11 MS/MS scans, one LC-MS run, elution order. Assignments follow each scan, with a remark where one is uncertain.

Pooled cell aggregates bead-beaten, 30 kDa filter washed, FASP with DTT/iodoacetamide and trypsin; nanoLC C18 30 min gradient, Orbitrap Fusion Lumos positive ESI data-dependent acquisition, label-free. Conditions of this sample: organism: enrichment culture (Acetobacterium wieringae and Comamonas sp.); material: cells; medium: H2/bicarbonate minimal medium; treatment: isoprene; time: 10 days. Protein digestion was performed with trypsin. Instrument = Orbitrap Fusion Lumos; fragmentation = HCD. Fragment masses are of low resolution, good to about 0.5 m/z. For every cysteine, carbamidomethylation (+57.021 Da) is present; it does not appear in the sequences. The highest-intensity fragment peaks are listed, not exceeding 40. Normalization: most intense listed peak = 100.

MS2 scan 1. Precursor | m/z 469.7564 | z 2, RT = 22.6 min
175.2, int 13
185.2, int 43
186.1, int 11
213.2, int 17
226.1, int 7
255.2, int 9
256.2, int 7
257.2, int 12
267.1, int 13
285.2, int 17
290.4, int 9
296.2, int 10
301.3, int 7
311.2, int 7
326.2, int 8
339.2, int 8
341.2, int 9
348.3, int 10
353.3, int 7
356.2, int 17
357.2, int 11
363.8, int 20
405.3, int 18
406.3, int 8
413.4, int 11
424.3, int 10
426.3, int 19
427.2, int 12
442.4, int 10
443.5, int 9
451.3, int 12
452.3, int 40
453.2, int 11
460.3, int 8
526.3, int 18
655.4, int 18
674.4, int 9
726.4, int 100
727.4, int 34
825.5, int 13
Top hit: LVAEVHDR
Probability: 99%
Lower-ranked matches: none
Neutral mass: 937.498 Da
Assigned peaks: y1 175.2, y3 427.2, y4 526.3, y5 655.4, y6 726.4, y6 2+ 363.8, y7 825.5, b2 213.2, a2 185.2, y7 2+ or b4 413.4, y6 isotope 727.4

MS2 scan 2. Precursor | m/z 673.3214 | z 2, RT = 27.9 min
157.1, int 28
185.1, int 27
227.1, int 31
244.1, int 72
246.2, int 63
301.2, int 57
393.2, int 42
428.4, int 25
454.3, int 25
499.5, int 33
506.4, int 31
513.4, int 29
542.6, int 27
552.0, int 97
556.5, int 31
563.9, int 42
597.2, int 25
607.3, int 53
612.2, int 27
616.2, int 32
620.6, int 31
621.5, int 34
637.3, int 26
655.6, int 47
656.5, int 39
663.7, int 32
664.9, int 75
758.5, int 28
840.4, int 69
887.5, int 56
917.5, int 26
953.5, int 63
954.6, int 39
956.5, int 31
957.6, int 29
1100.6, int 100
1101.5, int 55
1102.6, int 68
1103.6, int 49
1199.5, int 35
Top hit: DQSQEHDIFVK
Probability: 99%
Lower-ranked matches: none
Neutral mass: 1344.628 Da
Assigned peaks: y2 246.2, y3 393.2, y4 506.4, y5 621.5, y6 758.5, y7 887.5, y9 1102.6, y9 2+ 552.0, y10 2+ 616.2, b2 244.1, b7 840.4, b8 953.5, b9 1100.6, b10 1199.5, b2-NH3 227.1, b8 isotope 954.6, b9 isotope 1101.5, y9 isotope 1103.6

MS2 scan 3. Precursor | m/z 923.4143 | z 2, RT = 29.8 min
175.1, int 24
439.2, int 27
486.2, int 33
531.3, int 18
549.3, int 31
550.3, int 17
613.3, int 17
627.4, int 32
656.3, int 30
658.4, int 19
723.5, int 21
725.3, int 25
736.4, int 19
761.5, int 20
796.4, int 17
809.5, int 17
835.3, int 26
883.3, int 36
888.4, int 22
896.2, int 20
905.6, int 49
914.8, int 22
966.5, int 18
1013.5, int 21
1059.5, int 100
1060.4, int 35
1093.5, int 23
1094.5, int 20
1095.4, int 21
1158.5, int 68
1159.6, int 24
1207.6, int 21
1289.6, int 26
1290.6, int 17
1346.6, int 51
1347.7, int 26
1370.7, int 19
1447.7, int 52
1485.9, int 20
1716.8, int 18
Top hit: GNLNTGMVGNYNGDYTR
Probability: 99%
Lower-ranked matches: none
Neutral mass: 1844.814 Da
Assigned peaks: y1 175.1, y3 439.2, y6 725.3, y7 888.4, y9 1059.5, y10 1158.5, y11 1289.6, y12 1346.6, y13 1447.7, a12 1207.6, y9 isotope 1060.4, y10 isotope 1159.6, y11 isotope 1290.6, y12 isotope 1347.7

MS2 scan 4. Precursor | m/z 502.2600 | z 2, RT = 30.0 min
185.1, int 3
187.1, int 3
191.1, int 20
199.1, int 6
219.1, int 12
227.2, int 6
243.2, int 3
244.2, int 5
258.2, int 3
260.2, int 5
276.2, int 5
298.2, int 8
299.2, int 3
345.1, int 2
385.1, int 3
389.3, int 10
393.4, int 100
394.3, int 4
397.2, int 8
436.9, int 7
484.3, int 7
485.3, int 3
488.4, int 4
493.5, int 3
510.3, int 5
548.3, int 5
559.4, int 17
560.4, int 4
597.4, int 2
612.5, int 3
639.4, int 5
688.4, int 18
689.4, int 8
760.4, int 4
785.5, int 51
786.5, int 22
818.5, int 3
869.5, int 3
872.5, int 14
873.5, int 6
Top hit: MSPEAVLEK
Probability: 99%
Lower-ranked matches: none
Neutral mass: 1002.505 Da
Assigned peaks: y2 276.2, y3 389.3, y4 488.4, y5 559.4, y6 688.4, y7 785.5, y7 2+ 393.4, y8 872.5, y8 2+ 436.9, b2 219.1, y2-H2O 258.2, b3-H2O 298.2, b6-H2O 597.4, a2 191.1, prec-H2O 2+ 493.5, y5 isotope 560.4, y6 isotope 689.4, y7 isotope 786.5, y8 isotope 873.5

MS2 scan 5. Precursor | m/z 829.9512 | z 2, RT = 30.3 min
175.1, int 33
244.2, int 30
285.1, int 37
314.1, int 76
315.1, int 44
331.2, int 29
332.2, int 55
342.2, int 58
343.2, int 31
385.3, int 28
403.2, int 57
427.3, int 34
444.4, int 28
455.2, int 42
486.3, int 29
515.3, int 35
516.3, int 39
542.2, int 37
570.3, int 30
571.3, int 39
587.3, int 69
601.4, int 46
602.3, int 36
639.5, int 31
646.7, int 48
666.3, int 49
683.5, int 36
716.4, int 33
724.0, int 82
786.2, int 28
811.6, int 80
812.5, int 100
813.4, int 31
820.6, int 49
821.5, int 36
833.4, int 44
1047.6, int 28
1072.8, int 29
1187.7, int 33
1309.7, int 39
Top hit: none found
Neutral mass: 1657.888 Da

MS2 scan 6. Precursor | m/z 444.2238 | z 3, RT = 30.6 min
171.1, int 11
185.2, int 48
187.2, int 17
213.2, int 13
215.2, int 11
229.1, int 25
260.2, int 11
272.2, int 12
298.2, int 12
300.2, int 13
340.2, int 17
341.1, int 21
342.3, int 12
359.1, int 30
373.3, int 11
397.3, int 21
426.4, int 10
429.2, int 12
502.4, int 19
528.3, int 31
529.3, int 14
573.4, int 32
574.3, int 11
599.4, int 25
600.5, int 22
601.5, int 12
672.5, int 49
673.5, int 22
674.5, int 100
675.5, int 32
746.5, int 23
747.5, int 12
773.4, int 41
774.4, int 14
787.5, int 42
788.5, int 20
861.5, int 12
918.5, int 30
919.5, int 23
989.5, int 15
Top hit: LGGNAGDFAMHIK
Probability: 99%
Lower-ranked matches: none
Neutral mass: 1329.650 Da
Assigned peaks: y2 260.2, y3 397.3, y4 528.3, y5 599.4, y5 2+ 300.2, y6 746.5, y7 861.5, y8 918.5, y9 989.5, b2 171.1, y4 isotope 529.3, y6 isotope 747.5

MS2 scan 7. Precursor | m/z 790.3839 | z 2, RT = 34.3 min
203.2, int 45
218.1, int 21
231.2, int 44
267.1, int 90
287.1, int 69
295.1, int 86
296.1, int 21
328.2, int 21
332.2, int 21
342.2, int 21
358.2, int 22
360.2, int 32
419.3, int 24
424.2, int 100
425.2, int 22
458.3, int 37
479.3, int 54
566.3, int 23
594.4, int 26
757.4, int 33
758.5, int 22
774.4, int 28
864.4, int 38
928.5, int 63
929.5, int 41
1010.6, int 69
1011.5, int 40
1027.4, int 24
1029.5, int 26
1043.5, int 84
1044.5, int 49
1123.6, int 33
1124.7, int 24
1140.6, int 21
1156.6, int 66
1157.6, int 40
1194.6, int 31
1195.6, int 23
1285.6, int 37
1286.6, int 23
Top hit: DGNVAISEIDFNTGK
Probability: 90%
Lower-ranked matches: none
Neutral mass: 1578.753 Da
Assigned peaks: y4 419.3, y5 566.3, y9 1010.6, y10 1123.6, y11 1194.6, b3 287.1, a4 358.2, y9 isotope 1011.5, y10 isotope 1124.7, y11 isotope 1195.6

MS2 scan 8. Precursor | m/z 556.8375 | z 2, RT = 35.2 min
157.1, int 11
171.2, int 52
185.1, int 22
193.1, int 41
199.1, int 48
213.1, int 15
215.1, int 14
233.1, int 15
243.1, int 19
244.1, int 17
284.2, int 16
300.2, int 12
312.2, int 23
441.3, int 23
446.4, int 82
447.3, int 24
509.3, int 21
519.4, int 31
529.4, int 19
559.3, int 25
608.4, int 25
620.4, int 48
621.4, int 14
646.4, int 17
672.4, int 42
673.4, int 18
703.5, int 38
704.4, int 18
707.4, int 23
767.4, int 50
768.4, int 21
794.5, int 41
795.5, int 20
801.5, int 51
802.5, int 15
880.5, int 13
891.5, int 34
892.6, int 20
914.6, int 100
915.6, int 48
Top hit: VVLELLNNAK
Probability: 90%
Lower-ranked matches: none
Neutral mass: 1111.660 Da
Assigned peaks: y4 446.4, y5 559.3, y6 672.4, y7 801.5, y8 914.6, b2 199.1, b3 312.2, b4 441.3, a2 171.2, a3 284.2, y4 isotope 447.3, y6 isotope 673.4, y7 isotope 802.5, y8 isotope 915.6

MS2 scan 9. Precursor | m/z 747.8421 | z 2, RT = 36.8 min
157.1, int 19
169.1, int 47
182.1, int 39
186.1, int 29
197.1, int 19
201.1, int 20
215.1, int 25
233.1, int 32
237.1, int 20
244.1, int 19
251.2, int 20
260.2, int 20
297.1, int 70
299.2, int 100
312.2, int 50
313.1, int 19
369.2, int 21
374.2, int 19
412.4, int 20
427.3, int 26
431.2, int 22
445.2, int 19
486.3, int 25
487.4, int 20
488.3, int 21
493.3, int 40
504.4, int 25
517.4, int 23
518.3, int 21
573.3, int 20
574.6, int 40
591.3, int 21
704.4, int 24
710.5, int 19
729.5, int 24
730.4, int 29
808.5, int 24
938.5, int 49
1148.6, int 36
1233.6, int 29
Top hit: NAIISCVEDPVDY
Probability: 95%
Lower-ranked matches: none
Neutral mass: 1493.670 Da
Assigned peaks: y1 182.1, y2 297.1, y4 493.3, b2 186.1, b3 299.2, b4 412.4, y5-NH3 591.3, b2-NH3 169.1, a7 730.4

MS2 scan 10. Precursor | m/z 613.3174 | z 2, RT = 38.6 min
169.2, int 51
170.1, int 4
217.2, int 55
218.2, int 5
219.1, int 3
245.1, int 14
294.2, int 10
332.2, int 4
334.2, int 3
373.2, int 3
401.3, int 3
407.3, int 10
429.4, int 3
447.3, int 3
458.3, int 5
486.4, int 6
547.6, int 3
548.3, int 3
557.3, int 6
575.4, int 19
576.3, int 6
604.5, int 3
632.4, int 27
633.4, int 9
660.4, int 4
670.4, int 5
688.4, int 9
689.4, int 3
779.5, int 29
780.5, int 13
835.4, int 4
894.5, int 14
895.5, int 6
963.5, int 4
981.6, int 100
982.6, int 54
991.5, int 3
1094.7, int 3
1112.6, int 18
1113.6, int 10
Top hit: no confident match
Neutral mass: 1224.620 Da

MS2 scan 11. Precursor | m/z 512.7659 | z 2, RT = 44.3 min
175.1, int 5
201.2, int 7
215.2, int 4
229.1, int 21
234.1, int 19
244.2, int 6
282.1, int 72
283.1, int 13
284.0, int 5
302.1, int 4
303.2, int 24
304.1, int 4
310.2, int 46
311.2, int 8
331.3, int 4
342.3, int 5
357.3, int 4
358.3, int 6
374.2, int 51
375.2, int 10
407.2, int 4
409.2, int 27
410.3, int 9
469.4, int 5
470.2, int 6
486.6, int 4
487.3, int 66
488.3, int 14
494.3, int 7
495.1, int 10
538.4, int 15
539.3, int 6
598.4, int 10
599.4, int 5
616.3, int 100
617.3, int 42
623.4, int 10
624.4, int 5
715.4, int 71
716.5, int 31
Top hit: RDHELAQR
Probability: 75%
Lower-ranked matches: none
Neutral mass: 1023.517 Da
Assigned peaks: y1 175.1, y2 303.2, y3 374.2, y4 487.3, y5 616.3, b3 409.2, b4 538.4, y3-NH3 357.3, y4-NH3 470.2, y5-H2O 598.4, a5 623.4, y3 isotope 375.2, b3 isotope 410.3, y4 isotope 488.3, b4 isotope 539.3, y5 isotope 617.3